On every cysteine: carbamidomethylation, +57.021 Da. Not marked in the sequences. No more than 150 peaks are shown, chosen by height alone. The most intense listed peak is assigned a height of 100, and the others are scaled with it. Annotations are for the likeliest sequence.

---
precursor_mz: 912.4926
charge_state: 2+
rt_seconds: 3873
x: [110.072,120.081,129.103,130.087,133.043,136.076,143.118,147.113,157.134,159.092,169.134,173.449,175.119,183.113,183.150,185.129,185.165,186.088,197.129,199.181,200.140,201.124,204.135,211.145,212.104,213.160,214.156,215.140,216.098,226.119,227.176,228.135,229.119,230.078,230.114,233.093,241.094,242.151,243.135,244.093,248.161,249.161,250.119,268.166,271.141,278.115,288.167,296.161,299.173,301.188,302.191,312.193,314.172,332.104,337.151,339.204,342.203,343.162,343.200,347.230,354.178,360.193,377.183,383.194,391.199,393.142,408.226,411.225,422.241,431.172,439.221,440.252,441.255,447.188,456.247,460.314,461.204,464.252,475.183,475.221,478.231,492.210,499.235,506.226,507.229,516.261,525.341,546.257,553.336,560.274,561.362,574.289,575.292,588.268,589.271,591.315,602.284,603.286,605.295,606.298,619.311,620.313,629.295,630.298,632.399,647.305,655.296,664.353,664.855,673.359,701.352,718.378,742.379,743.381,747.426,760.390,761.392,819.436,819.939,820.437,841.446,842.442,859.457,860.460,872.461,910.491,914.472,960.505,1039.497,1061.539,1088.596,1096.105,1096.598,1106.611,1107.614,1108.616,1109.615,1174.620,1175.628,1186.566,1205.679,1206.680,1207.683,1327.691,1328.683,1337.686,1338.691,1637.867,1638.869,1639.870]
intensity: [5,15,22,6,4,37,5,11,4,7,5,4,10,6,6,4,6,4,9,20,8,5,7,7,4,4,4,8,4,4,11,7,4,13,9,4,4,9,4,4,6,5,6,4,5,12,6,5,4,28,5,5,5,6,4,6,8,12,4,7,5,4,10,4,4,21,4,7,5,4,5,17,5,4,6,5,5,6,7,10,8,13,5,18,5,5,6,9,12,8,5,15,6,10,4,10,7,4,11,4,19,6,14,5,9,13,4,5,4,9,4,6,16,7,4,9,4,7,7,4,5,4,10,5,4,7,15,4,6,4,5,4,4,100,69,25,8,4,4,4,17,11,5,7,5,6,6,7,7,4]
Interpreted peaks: 147.113: y1 +K, 248.161: y2 +T, 347.230: y3 +V, 460.314: y4 +I, 561.362: y5 +T, 632.399: y6 +A, 747.426: y7 +D, 910.491: y8 +Y, 1106.611: y10 +PV, 1205.679: y11 +V, 227.176: b2 +IL, 342.203: b3 +D, 456.247: b4 +N, 619.311: b5 +Y, 718.378: b6 +V, 129.103: y1-18, 130.087: y1-17, 1088.596: y10-18, 439.221: b4-17, 602.284: b5-17, 701.352: b6-17, 199.181: a2, 591.315: a5, 343.162: internal-LDN, 360.193: internal-YVP, 377.183: internal-NYV, 393.142: internal-DNY, 475.221: internal-PVYD, 492.210: internal-DNYV, 506.226: internal-LDNY, 546.257: internal-PVYDA, 647.305: internal-PVYDAT, 136.076: imm. Y, 507.229: internal-LDNY isotope, 603.286: b5-17 isotope, 620.313: b5 isotope, 1107.614: y10 isotope, 1108.616: y10 2nd isotope, 1109.615: y10 3rd isotope, 1206.680: y11 isotope, 1207.683: y11 2nd isotope
Possible peptides:
1. ILDNYVPVYDATIVTK: 0.99
PTMs: none
Molecular formula: C85H134N18O26
Explained intensity: 45%
Cleavages seen: 13 of 15
Precursor neutral mass: 1822.971 Da
Residues whose order the peaks leave open: P7-V8

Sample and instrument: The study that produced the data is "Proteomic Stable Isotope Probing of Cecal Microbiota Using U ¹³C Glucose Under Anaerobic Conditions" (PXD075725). Enzyme: trypsin. MS instrument: Orbitrap Fusion Lumos | fragmentation: HCD.